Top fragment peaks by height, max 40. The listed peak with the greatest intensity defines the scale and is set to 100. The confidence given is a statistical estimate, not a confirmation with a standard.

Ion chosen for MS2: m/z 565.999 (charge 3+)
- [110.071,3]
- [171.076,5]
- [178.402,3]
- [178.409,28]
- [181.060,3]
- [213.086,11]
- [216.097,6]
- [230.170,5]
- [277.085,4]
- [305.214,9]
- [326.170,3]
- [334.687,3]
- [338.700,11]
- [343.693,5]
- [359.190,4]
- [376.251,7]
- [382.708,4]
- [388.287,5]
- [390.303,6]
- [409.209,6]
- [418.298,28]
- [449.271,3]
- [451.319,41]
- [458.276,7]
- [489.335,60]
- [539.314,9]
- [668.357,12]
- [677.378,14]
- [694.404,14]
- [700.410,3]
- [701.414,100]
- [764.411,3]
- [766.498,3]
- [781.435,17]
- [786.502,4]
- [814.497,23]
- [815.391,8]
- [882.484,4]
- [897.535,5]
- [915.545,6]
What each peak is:
- b4, 701.414
- b2, 489.335
- y1, 451.319
- b1, 418.298
- b5, 814.497
- y4, 781.435
- y3-NH3, 677.378
- y3, 694.404
- int. PD, 213.086
- y3-H2O^2, 338.700
- tag ion, 305.214
- b6, 915.545
- a1, 390.303
- int. SQ, 216.097
- b6-H2O, 897.535
- a5, 786.502
- y5, 882.484
- y4-NH3^2, 382.708
- y4-NH3, 764.411
- int. PDL, 326.170
Sequences that fit:
1. (+304.21)-IAPDLTSQDK(+304.21) (prob. 99%)
Mods: a TMTpro tag on the N-terminus and a TMTpro tag on K10
Calculated monoisotopic mass: 1694.9700 Da
Matched intensity: 74%
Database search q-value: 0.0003
Source protein: Dihydroorotate dehydrogenase (quinone), mitochondrial (DHODH, Q02127)
Species: Homo sapiens
Order taken from the database: P3-D4, Q8-D9

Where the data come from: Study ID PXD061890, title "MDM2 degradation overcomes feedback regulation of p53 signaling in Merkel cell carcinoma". Source species: Homo sapiens. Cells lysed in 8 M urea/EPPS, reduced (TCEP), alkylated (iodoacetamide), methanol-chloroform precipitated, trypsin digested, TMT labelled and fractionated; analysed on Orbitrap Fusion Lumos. Digestion was done with trypsin. Note that the data were acquired on Orbitrap Fusion Lumos with HCD fragmentation.